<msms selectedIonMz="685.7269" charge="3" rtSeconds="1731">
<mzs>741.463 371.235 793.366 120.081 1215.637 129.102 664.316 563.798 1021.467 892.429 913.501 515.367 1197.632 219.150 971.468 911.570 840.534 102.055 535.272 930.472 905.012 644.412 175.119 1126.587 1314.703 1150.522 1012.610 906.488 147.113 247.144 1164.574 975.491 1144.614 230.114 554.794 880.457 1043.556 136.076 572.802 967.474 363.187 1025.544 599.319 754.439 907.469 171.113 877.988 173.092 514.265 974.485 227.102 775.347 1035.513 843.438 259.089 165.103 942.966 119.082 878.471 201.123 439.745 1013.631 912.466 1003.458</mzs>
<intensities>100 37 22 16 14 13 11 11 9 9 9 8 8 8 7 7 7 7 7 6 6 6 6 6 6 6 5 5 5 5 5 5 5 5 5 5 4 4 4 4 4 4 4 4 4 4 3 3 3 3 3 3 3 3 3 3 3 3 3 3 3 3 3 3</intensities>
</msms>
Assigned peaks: 741.463 = y6; 371.235 = y6 2+; 120.081 = imm. F; 1215.637 = b12; 563.798 = b11-H2O 2+; 515.367 = y4; 1197.632 = b12-H2O; 219.150 = a2; 911.570 = y8; 840.534 = y7; 102.055 = imm. E; 930.472 = b9; 905.012 = y17 2+; 644.412 = y5; 175.119 = y1; 1126.587 = b11-H2O; 1314.703 = b13; 1012.610 = y9; 247.144 = b2; 1144.614 = b11; 1043.556 = b10; 572.802 = b11 2+; 1025.544 = b10-H2O; 599.319 = b12-H2O 2+; 754.439 = y14 2+; 171.113 = AV internal; 173.092 = TA internal; 227.102 = PE internal; 843.438 = b8; 201.123 = SL internal; 912.466 = b9-H2O
Proposed peptides: {"VFTSLHGTSITAVPEVLKR": "near certain"}
Modifications: none
Elemental formula: C93H155N25O27
Calculated mass: 2054.1524 Da
Precursor mass error: +3.1 ppm
Matched intensity: 63%
Cleavages seen: 11 of 18
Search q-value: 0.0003
Taxon: Cellulophaga lytica
Peptide ends: one end was not made by the enzyme
Order not shown by the fragments: V1-F2, T3-L5, H6-T8, V16-K18

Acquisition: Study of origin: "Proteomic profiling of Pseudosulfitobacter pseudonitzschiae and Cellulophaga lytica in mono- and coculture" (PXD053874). Organisms in this study: Cellulophaga lytica and Pseudosulfitobacter pseudonitzschiae. The sample: material: cells from agar colonies; medium: RMAR agar (1.2% agar). The digest was prepared with trypsin. The instrument was Orbitrap Exploris 480, and the fragmentation method was HCD.